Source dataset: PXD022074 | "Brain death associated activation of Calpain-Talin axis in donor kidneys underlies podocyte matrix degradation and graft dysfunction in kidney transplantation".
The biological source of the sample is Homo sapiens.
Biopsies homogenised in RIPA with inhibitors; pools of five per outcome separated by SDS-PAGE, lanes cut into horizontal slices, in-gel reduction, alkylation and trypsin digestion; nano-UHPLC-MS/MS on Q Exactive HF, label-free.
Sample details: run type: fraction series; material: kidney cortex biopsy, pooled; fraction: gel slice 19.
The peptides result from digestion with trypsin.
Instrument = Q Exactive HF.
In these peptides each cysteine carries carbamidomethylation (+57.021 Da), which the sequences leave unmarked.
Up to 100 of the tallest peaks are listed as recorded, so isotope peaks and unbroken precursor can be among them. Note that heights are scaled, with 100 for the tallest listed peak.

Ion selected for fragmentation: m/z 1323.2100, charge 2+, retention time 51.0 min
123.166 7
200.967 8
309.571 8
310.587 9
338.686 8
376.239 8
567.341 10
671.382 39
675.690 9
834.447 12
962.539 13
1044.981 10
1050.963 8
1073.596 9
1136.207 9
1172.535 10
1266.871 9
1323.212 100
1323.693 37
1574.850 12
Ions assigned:
mz,ion
671.382,y6
834.447,y7
962.539,y8
1323.212,prec^2
1574.850,y13
Peptide candidates:
1) VIATDINESKLQELEKYPGIQTR (confidence 0.60)